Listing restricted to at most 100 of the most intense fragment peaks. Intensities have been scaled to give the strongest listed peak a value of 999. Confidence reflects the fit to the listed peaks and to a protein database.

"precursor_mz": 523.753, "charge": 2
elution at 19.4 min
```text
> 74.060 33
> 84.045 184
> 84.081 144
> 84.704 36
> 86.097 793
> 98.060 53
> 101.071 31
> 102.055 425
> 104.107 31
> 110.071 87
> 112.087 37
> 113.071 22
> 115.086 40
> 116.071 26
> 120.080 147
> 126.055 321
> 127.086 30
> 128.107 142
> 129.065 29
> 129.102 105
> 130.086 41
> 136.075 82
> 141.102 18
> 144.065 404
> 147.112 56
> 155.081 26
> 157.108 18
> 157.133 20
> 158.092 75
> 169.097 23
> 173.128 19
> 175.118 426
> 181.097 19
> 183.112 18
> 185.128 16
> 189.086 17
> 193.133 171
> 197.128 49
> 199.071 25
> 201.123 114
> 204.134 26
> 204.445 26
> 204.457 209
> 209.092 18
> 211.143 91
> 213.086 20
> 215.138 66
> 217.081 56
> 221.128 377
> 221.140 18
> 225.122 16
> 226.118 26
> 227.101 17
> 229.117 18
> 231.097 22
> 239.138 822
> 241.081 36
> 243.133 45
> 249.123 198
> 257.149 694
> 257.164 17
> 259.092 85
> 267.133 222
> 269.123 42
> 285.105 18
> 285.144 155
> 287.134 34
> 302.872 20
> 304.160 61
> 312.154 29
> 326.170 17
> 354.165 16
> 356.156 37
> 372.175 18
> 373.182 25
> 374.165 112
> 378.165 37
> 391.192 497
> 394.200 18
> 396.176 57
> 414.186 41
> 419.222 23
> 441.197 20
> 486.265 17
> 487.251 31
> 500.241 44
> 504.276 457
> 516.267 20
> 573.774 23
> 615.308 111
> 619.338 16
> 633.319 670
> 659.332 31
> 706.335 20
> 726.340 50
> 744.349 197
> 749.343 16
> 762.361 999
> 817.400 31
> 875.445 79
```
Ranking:
#1 [Acetyl]-ELEEISER [about even, 45%]
#2 [Acetyl]-ELEELSER [about even, 45%]
Measured neutral mass: 1045.491 Da
Explained peaks for the leading candidate:
mz,ion
84.045,imm(E-H2O)
86.097,imm(L/I)
102.055,imm(E)
112.087,imm(R-NH3)
144.065,a1
157.108,y1-H2O
158.092,y1-NH3
173.128,internal IS-CO
175.118,y1
183.112,internal IS-H2O
189.086,internal SE-CO
199.071,internal SE-H2O
201.123,internal IS
215.138,internal LE-CO
217.081,internal SE
225.122,internal LE-H2O
231.097,internal EE-CO
241.081,internal EE-H2O
243.133,internal LE
257.149,a2
259.092,internal EE
267.133,b2-H2O
285.144,b2
287.134,y2-NH3
304.160,y2
354.165,internal LEE-H2O
372.175,internal LEE
373.182,y3-H2O
374.165,y3-NH3
391.192,y3
396.176,b3-H2O
414.186,b3
486.265,y4-H2O
487.251,y4-NH3
504.276,y4
615.308,y5-H2O
633.319,y5
744.349,y6-H2O
762.361,y6
875.445,y7

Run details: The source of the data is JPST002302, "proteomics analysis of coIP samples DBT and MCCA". Sample origin: Mus musculus. Digestion enzyme: trypsin. Setup: Q Exactive, HCD.